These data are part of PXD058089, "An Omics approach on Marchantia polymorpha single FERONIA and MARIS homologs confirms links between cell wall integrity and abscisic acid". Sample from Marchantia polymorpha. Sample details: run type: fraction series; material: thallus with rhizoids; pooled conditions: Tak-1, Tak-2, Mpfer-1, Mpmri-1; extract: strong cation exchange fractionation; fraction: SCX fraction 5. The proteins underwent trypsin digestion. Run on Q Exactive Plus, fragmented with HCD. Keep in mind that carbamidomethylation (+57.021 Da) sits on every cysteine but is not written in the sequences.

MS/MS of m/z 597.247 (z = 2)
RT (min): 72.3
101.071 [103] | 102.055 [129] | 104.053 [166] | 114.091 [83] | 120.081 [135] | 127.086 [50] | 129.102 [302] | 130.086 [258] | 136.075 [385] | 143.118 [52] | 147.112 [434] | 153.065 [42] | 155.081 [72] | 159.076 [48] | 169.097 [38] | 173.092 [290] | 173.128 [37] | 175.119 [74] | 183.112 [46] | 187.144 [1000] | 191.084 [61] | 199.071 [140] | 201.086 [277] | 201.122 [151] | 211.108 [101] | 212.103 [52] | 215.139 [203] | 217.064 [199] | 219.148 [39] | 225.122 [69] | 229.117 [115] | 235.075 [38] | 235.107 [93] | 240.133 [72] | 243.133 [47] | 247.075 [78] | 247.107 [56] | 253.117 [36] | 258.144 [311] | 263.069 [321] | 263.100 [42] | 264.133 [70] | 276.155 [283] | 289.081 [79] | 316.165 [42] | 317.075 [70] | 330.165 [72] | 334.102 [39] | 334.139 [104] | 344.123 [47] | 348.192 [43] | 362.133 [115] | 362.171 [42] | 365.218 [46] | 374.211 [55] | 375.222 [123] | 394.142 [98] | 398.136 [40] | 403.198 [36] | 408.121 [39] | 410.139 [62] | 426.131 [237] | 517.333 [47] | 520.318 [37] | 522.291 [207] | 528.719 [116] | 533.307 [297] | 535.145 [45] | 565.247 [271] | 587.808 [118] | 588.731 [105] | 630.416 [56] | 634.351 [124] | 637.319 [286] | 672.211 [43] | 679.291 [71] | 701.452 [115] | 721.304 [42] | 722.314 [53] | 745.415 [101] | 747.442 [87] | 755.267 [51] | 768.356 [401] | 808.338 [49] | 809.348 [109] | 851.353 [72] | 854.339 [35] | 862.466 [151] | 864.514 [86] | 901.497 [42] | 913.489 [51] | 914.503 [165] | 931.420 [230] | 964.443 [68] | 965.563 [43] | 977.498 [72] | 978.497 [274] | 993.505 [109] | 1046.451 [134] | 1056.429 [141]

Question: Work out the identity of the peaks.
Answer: y_1 +K (147.112); y_2 +E (276.155); y_3 +V (375.222); y_4 +F (522.291); y_5 +D (637.319); y_6 +M (768.356); y_7 +Y (931.420); y_8 +D (1046.451); b_2 +M[+15.9949]D (263.069); b_3 +Y (426.131); y_1-H2O (129.102); y_1-NH3 (130.086); y_2-H2O (258.144); b_2-CH4SO (199.071); b_3-CH4SO (362.133); b_3-H2O (408.121); b_6-CH4SO (755.267); b_7-CH4SO (854.339); a_2 (235.075); a_3 (398.136); p-CH4SO^2 (565.247); p-NH3^2 (588.731); int(DFV) (362.171); int(MDF) (394.142); int(DYM) (410.139); immonium E (102.055); immonium M (104.053); immonium F (120.081); immonium Y (136.075)

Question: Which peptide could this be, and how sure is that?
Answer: M[+15.9949]DYMDFVEK (99%)

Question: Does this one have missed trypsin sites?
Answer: None.